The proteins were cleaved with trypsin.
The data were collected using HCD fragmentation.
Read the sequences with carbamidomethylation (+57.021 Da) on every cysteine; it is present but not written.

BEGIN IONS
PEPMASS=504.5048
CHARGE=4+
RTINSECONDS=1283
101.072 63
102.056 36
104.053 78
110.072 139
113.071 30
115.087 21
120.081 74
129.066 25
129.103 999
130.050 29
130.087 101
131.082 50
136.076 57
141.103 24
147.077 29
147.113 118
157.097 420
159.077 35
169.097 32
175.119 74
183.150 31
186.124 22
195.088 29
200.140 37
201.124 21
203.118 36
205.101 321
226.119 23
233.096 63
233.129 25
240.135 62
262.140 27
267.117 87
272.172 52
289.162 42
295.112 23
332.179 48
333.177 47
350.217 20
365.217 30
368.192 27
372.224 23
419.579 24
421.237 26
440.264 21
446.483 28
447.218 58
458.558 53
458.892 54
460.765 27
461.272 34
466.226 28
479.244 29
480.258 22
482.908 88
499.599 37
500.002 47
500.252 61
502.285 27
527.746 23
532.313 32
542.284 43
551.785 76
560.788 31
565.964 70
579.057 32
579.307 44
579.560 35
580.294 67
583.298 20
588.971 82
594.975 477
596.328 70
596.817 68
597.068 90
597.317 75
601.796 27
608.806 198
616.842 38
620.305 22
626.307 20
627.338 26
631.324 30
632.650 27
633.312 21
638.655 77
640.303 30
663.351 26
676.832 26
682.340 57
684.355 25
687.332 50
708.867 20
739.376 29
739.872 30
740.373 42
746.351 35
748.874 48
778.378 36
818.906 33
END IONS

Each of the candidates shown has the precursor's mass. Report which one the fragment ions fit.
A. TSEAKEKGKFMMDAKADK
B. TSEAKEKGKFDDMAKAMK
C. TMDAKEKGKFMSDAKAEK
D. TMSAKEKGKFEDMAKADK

(D)

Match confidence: 0.99
Annotation: 102.056: immonium E | 104.053: immonium M | 120.081: immonium F | 129.103: y1-H2O | 130.087: y1-NH3 | 147.113: y1 | 205.101: a2 | 233.096: b2 | 262.140: y2 | 332.179: y6^2+ | 333.177: y3 | 446.483: y16^4+ | 461.272: y4 | 479.244: y17^4+ | 500.002: prec-H2O^4+ | 500.252: prec-NH3^4+ | 527.746: y9^2+ | 532.313: y5 | 542.284: y14^3+ | 565.964: y15^3+ | 594.975: y16^3+ | 620.305: y11^2+ | 638.655: y17^3+ | 663.351: y6 | 676.832: b12^2+ | 684.355: y12^2+ | 739.872: y13-H2O^2+ | 740.373: y13-H2O^2+ isotope | 748.874: y13^2+ | 778.378: y7